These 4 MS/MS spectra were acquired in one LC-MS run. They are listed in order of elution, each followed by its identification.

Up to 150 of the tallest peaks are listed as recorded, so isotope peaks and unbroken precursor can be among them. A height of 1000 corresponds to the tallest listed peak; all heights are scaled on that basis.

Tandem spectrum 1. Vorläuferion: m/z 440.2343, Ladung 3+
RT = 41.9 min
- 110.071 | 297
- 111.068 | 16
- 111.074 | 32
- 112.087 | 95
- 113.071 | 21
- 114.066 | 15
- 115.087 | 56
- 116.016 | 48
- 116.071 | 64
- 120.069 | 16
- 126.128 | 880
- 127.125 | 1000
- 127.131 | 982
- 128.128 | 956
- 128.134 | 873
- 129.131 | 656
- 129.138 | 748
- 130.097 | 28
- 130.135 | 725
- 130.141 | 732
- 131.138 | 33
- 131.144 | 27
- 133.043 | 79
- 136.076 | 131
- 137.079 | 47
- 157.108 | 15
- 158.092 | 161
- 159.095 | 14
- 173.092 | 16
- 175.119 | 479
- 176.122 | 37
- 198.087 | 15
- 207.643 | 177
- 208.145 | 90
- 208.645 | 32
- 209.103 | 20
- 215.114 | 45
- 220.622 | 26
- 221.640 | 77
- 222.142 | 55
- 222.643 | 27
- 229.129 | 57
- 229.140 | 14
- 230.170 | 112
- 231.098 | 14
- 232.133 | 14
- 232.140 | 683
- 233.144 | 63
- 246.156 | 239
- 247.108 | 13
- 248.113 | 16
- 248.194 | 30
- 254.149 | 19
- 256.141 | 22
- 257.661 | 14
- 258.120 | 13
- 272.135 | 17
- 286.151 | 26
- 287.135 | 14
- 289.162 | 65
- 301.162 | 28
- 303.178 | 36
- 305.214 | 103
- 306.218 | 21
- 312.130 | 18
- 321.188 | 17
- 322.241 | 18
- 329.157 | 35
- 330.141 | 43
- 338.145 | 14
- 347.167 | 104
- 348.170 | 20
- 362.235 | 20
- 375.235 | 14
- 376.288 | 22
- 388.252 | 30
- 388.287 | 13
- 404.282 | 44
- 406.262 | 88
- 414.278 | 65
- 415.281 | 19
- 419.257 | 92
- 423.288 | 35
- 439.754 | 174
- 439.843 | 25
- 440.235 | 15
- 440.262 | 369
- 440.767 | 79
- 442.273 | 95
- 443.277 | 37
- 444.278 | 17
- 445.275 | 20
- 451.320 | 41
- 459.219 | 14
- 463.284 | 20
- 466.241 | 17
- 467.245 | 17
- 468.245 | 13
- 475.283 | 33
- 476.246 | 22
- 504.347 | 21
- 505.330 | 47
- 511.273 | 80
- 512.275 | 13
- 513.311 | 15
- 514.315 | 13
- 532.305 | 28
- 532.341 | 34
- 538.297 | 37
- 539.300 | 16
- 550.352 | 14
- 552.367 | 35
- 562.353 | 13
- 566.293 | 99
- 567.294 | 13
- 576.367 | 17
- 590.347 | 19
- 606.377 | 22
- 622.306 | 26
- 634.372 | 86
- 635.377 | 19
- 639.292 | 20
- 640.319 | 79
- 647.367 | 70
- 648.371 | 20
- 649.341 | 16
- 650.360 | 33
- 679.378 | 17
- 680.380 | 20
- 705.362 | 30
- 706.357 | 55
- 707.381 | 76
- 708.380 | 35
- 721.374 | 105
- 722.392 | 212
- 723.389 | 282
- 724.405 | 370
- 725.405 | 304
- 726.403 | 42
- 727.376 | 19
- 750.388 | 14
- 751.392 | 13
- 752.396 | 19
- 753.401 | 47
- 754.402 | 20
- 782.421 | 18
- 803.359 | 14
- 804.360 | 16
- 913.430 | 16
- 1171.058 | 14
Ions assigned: 175.119 is y1, 303.178 is y2, 220.622 is y3^2, 511.273 is y4, 256.141 is y4^2, 640.319 is y5, 753.401 is y6, 913.430 is y7, 406.262 is b1, 566.293 is b2, 679.378 is b3, 157.108 is y1-18, 158.092 is y1-17, 286.151 is y2-17, 622.306 is y5-18, 538.297 is a2, 440.235 is precursor^3, 338.145 is internal-EAH, 110.071 is imm. H, 112.087 is imm. R-17, 133.043 is imm. C(cam), 305.214 is tag ion, 126.128 is reporter, 127.125 is reporter, 127.131 is reporter, 128.128 is reporter, 128.134 is reporter, 129.131 is reporter, 129.138 is reporter, 130.135 is reporter, 130.141 is reporter, 131.138 is reporter, 131.144 is reporter, 111.074 is imm. H iso1, 159.095 is y1-17 iso1, 176.122 is y1 iso1, 306.218 is tag ion iso1, 512.275 is y4 iso1, 539.300 is a2 iso1, 567.294 is b2 iso1, 754.402 is y6 iso1
Matches:
- [TMTpro]-TC[Carbamidomethyl]IEAHQR: 99%
Calculated mass: 1317.6784 Da
Mass error: +2.0 ppm
Bonds covered: 7 of 7

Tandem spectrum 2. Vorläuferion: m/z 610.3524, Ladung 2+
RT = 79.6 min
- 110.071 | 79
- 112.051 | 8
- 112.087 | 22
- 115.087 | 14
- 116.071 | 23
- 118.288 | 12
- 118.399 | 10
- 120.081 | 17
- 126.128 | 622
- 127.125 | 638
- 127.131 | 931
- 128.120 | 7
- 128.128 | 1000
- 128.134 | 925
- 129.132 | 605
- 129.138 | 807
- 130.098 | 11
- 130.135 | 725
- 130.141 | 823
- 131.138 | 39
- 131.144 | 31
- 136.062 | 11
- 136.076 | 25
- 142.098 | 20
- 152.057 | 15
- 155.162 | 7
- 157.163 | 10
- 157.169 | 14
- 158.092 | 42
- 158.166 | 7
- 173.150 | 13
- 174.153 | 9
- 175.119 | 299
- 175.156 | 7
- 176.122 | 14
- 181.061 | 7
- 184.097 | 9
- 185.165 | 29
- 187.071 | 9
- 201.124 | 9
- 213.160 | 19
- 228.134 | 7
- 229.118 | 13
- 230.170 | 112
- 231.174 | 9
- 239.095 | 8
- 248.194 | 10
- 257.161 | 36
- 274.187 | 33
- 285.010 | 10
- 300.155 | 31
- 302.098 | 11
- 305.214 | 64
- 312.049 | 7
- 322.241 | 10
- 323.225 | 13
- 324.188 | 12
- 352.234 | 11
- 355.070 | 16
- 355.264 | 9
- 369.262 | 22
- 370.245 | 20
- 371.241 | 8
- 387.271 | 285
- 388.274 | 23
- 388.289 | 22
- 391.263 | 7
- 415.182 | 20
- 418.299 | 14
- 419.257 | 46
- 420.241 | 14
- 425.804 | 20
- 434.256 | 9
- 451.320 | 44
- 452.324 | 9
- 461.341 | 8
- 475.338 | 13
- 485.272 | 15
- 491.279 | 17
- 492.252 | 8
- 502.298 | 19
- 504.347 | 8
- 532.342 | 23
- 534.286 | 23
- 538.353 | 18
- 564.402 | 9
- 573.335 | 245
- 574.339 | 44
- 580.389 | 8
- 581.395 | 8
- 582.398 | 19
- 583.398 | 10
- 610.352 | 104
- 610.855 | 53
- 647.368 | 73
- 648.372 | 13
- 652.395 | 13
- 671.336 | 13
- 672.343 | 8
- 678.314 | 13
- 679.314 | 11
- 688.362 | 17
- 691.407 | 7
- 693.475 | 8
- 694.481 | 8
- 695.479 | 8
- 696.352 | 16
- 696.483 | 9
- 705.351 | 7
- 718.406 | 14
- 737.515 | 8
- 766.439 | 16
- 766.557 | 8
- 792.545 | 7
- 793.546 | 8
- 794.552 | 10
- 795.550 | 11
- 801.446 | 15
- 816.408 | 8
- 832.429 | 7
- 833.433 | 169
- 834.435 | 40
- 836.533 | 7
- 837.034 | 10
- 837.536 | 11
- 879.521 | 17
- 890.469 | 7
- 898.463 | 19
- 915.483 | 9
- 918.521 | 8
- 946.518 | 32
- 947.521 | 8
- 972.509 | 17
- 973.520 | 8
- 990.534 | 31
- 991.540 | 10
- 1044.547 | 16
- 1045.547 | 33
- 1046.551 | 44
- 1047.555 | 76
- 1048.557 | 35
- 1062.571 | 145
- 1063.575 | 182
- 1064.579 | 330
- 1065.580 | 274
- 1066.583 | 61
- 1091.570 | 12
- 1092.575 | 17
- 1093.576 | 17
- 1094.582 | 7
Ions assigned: 175.119 is y1, 274.187 is y2, 387.271 is y3, 502.298 is y4, 573.335 is y5, 688.362 is y6, 801.446 is y7, 419.257 is b1, 532.342 is b2, 647.368 is b3, 718.406 is b4, 833.433 is b5, 946.518 is b6, 158.092 is y1-17, 257.161 is y2-17, 369.262 is y3-18, 370.245 is y3-17, 485.272 is y4-17, 671.336 is y6-17, 816.408 is b5-17, 391.263 is a1, 504.347 is a2, 918.521 is a6, 610.352 is precursor^2, 185.165 is internal-LV-28, 187.071 is internal-DA, 201.124 is internal-LD-28, 213.160 is internal-LV, 229.118 is internal-LD, 300.155 is internal-LDA, 302.098 is internal-DAD, 415.182 is internal-LDAD, 112.087 is imm. R-17, 305.214 is tag ion, 126.128 is reporter, 127.125 is reporter, 127.131 is reporter, 128.128 is reporter, 128.134 is reporter, 129.132 is reporter, 129.138 is reporter, 130.135 is reporter, 130.141 is reporter, 131.138 is reporter, 131.144 is reporter, 176.122 is y1 iso1, 388.274 is y3 iso1, 574.339 is y5 iso1, 610.855 is precursor^2 iso1, 648.372 is b3 iso1, 672.343 is y6-17 iso1, 834.435 is b5 iso1, 947.521 is b6 iso1
Matches:
- [TMTpro]-NLDADLVR: 99%
Calculated mass: 1218.6893 Da
Mass error: +0.8 ppm
Bonds covered: 7 of 7

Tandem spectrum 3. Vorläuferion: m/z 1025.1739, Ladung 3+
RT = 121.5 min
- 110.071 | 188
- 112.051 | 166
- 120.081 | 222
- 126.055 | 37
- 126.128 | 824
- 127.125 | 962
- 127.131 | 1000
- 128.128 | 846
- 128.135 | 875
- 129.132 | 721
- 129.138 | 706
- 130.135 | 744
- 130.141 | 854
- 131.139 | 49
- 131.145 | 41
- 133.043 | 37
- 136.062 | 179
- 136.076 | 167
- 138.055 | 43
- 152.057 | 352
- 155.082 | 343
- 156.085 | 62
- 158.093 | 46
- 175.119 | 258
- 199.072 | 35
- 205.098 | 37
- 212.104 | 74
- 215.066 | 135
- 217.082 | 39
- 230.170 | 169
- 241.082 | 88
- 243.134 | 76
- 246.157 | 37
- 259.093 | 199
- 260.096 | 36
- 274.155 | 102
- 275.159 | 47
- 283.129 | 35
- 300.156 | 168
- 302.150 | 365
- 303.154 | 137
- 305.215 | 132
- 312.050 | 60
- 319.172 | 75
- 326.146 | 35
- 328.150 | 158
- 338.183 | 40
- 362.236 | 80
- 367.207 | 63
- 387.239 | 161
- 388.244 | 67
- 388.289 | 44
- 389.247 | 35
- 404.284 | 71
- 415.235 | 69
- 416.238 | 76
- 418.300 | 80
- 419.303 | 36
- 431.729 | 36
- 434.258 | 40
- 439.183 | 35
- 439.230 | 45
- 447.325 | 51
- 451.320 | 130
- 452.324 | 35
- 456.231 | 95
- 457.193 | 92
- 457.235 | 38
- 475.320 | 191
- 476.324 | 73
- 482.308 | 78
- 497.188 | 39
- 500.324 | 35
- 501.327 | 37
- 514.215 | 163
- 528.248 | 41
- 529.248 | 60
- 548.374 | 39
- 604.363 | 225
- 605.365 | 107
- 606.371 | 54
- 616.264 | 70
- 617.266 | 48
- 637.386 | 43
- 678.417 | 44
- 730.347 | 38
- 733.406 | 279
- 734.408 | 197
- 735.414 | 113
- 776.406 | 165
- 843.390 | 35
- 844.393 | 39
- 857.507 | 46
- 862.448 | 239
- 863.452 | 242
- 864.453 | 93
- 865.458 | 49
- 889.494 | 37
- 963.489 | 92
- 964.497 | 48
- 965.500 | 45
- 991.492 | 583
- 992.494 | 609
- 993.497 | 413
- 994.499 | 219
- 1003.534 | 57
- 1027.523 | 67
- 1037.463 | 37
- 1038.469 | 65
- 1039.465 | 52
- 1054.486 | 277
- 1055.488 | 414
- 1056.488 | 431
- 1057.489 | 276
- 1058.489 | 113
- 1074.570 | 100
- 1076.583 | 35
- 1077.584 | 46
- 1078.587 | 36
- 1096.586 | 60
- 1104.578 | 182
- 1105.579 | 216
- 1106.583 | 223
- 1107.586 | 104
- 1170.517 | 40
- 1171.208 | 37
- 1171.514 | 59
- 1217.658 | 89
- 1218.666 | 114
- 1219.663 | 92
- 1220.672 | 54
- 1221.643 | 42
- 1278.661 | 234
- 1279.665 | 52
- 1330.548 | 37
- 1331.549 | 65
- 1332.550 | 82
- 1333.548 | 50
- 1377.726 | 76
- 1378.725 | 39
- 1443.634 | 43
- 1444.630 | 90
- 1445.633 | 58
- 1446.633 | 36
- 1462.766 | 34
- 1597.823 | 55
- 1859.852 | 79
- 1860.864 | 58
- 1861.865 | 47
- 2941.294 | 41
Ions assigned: 175.119 is y1, 319.172 is y3, 456.231 is y4, 616.264 is y5, 843.390 is y7, 1054.486 is y9, 362.236 is b1, 475.320 is b2, 604.363 is b3, 733.406 is b4, 862.448 is b5, 991.492 is b6, 1104.578 is b7, 1217.658 is b8, 158.093 is y1-17, 1037.463 is y9-17, 447.325 is a2, 963.489 is a6, 1076.583 is a7, 302.150 is internal-PGF, 326.146 is internal-PNN, 415.235 is internal-LPGF, 439.230 is internal-PNNL, 110.071 is imm. H, 120.081 is imm. F, 133.043 is imm. C(cam), 305.215 is tag ion, 126.128 is reporter, 127.125 is reporter, 127.131 is reporter, 128.128 is reporter, 128.135 is reporter, 129.132 is reporter, 129.138 is reporter, 130.135 is reporter, 130.141 is reporter, 131.139 is reporter, 131.145 is reporter, 303.154 is internal-PGF iso1, 457.235 is y4 iso1, 476.324 is b2 iso1, 605.365 is b3 iso1, 606.371 is b3 iso2, 617.266 is y5 iso1, 734.408 is b4 iso1, 735.414 is b4 iso2, 863.452 is b5 iso1, 864.453 is b5 iso2, 865.458 is b5 iso3, 964.497 is a6 iso1, 965.500 is a6 iso2, 992.494 is b6 iso1, 993.497 is b6 iso2, 994.499 is b6 iso3, 1077.584 is a7 iso1, 1078.587 is a7 iso2, 1105.579 is b7 iso1, 1106.583 is b7 iso2, 1107.586 is b7 iso3, 1218.666 is b8 iso1, 1219.663 is b8 iso2, 1220.672 is b8 iso3
Matches:
- [TMTpro]-GIEEEEILPGFILC[Carbamidomethyl]DPNNLC[Carbamidomethyl]HSGR: 99%
Calculated mass: 3072.4969 Da
Mass error: +1.0 ppm
Bonds covered: 14 of 23

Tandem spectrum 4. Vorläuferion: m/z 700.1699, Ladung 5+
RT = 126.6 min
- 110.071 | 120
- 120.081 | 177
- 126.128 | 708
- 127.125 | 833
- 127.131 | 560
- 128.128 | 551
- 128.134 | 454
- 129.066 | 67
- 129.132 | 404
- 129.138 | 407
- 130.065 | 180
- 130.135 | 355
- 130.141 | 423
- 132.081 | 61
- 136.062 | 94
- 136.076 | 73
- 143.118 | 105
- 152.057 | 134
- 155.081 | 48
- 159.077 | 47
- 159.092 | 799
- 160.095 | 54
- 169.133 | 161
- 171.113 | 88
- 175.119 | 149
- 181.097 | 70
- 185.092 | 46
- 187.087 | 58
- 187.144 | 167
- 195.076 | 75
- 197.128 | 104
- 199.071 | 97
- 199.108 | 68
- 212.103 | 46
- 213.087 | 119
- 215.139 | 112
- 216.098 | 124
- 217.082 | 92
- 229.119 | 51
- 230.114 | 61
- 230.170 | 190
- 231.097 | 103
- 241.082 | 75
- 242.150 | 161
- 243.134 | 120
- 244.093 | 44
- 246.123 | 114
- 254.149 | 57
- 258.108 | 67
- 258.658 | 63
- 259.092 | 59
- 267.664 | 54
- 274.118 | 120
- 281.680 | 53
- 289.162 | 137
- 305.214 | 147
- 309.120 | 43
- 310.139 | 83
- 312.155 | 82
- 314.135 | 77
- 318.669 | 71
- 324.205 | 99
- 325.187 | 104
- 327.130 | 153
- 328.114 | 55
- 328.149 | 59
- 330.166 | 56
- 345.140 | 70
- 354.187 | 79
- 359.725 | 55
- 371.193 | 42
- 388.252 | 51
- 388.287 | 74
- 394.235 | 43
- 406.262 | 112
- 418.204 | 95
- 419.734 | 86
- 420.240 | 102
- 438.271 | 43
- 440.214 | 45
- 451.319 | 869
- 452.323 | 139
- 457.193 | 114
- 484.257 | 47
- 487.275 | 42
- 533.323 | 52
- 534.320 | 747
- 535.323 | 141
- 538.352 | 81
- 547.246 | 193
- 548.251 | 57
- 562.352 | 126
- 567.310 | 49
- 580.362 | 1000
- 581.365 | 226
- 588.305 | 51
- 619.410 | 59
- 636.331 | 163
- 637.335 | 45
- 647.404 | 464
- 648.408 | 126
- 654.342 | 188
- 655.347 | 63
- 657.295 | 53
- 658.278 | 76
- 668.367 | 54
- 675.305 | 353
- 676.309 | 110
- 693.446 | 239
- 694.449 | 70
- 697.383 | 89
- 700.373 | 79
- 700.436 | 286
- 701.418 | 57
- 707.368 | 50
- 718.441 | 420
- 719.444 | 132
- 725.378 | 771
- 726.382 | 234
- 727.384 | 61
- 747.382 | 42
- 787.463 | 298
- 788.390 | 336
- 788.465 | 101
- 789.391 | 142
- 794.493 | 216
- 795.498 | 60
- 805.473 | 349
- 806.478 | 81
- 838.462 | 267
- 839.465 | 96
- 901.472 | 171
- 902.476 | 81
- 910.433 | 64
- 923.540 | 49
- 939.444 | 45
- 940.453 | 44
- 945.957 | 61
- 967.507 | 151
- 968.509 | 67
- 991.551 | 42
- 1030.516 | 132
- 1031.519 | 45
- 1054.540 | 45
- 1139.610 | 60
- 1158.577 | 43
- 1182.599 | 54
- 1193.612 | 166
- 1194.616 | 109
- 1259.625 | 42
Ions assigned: 451.319 is y1, 580.362 is y2, 693.446 is y3, 794.493 is y4, 923.540 is y5, 1139.610 is y7, 406.262 is b1, 534.320 is b2, 647.404 is b3, 718.441 is b4, 805.473 is b5, 991.551 is b6, 1193.612 is b8, 562.352 is y2-18, 281.680 is y2-18^2, 787.463 is b5-18, 619.410 is a3, 242.150 is internal-AGI, 254.149 is internal-GPV, 310.139 is internal-PTE-18, 312.155 is internal-LDT-18, 314.135 is internal-DPT, 325.187 is internal-GPVA, 328.149 is internal-PTE, 330.166 is internal-LDT, 438.271 is internal-PVAGI, 457.193 is internal-PTEE, 159.092 is imm. W, 305.214 is tag ion, 126.128 is reporter, 127.125 is reporter, 127.131 is reporter, 128.128 is reporter, 128.134 is reporter, 129.132 is reporter, 129.138 is reporter, 130.135 is reporter, 130.141 is reporter, 160.095 is imm. W iso1, 452.323 is y1 iso1, 535.323 is b2 iso1, 581.365 is y2 iso1, 648.408 is b3 iso1, 694.449 is y3 iso1, 719.444 is b4 iso1, 788.465 is b5-18 iso1, 795.498 is y4 iso1, 806.478 is b5 iso1, 1194.616 is b8 iso1
Matches:
- [TMTpro]-TQLASWSDPTEETGPVAGILDTETLEK[TMTpro]: 90%
Calculated mass: 3495.8118 Da
Mass error: +0.4 ppm
Bonds covered: 13 of 26
Likely co-fragmented peptide: [TMTpro]-DFSALESQLQDTQELLQEENR (4+), giving 175.119 is y1, 289.162 is y2, 418.204 is y3, 547.246 is y4, 567.310 is b2, 654.342 is b3, 675.305 is y5, 725.378 is b4, 788.390 is y6, 838.462 is b5, 901.472 is y7, 967.507 is b6, 1030.516 is y8, 1054.540 is b7, 1158.577 is y9, 1182.599 is b8, 1259.625 is y10

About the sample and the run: Taxon: Homo sapiens. Protease: trypsin. Spectra were recorded on Orbitrap Exploris 480 using HCD fragmentation.